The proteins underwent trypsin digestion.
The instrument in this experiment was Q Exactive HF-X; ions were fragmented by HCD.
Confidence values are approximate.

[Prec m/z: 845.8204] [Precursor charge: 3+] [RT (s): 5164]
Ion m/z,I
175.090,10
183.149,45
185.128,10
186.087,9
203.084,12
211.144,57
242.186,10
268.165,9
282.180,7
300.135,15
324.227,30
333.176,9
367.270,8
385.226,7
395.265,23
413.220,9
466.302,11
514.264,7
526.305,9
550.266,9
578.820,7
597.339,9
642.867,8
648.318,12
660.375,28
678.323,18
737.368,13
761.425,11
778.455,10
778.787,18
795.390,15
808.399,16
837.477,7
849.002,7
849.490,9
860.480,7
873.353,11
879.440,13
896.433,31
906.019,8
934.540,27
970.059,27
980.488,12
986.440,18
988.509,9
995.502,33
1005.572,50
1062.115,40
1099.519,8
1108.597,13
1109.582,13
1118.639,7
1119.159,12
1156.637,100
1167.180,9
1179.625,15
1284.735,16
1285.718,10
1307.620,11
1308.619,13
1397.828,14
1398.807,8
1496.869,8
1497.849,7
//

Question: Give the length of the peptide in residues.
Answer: It contains 25 residues.

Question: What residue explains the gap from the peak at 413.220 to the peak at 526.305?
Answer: The peaks are 113.085 apart, matching leucine or isoleucine (L/I) with residue mass 113.084.

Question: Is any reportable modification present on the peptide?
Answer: The answer is no.

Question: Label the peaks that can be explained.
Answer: y6 (660.375), y7 +T (761.425), y8 +V (860.480), y11 +PAQ (1156.637), y11²⁺ (578.820), y12 +K (1284.735), y12²⁺ (642.867), y13 +L (1397.828), y14 +V (1496.869), y16²⁺ +TV (849.002), y17²⁺ +N (906.019), y18²⁺ +G (934.540), y19²⁺ +A (970.059), y20²⁺ +A (1005.572), y21²⁺ +L (1062.115), y22²⁺ +L (1118.639), y23²⁺ +P (1167.180), y23³⁺ (778.455), b2 +MA (203.084), b3 +P (300.135), b4 +L (413.220), b5 +L (526.305), b6 +A (597.339), y2-H2O (242.186), a2 (175.090), a4 (385.226), internal PL-CO (183.149), internal LA (185.128), internal PL (211.144), internal APL (282.180), internal PLL (324.227), internal APLL (395.265), internal PLLAA (466.302), internal PMTAL (514.264), y23³⁺ isotope (778.787)

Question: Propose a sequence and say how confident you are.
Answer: MAPLLAAGNTVVLKPAQVTPMTALK
Chance of being right: 0.99